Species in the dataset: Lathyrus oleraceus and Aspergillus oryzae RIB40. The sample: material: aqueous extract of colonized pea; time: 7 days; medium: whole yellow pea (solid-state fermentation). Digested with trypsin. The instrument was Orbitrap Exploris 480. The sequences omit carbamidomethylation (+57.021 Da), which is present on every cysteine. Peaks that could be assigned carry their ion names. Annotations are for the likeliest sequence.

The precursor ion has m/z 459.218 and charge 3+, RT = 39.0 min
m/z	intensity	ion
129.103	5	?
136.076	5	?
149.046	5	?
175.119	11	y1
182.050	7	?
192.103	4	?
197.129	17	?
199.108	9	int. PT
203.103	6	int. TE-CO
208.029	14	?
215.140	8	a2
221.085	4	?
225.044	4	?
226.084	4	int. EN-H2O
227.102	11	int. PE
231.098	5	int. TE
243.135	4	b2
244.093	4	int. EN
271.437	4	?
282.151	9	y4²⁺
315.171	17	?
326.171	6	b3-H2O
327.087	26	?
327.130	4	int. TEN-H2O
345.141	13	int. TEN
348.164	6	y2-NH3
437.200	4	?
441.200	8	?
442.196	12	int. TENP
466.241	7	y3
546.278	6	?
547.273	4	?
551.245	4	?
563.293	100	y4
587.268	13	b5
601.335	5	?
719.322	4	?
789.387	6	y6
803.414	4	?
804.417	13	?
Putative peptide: ELTENPEPTW[Trp->Kynurenin]R, probable, 90%
Elemental formula: C59H90N16O22; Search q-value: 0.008; Species: Aspergillus oryzae